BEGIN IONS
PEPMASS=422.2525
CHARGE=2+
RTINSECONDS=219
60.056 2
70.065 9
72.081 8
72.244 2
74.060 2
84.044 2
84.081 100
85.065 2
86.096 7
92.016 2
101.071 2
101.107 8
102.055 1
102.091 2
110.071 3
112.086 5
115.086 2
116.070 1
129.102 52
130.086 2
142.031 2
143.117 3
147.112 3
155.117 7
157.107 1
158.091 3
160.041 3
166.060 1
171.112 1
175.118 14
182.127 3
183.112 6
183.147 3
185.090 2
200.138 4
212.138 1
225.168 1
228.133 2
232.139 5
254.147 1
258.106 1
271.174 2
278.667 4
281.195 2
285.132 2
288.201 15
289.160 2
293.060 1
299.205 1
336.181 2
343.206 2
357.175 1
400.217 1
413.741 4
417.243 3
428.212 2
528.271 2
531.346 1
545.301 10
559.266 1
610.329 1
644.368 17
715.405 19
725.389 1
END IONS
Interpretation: KAVQEIR (99%)
Modifications: none
Chemical formula: C36H66N12O11
Cleavages seen: 6 of 6
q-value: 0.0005
Peak labels:
imm K-NH3	84.081
y6+	715.405
y5+	644.368
y2+	288.201
y1+	175.118
y4+	545.301
imm V	72.081
a1+	101.107
imm L/I	86.096
b2-NH3+	183.112
imm R-NH3	112.086
parent-NH3++	413.741
b2+	200.138
y1-NH3+	158.091
y3+	417.243
b2-H2O+	182.127
imm E-H2O	84.044
imm Q	101.071
b3-H2O+	281.195
y2-NH3+	271.174
int(AVQE)	428.212
y4-NH3+	528.271
b3+	299.205
imm E	102.055
int(VQE)	357.175
y3-NH3+	400.217
y1-H2O+	157.107

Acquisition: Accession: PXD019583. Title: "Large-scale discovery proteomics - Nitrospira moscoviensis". Organism(s): Nitrospira moscoviensis. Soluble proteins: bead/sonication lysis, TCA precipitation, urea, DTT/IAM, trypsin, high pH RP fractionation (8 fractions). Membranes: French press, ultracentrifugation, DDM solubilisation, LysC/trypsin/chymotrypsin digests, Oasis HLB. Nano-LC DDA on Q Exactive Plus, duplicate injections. Sample details: run type: fraction series; strain: M-1; genome: NZ_CP011801.1; material: cells; medium: NOB mineral salts medium with nitrite; setting: membrane bioreactor, steady state; extract: soluble protein fraction, high pH reversed-phase fractionated; fraction: high pH fraction 1. The enzyme used for digestion was trypsin.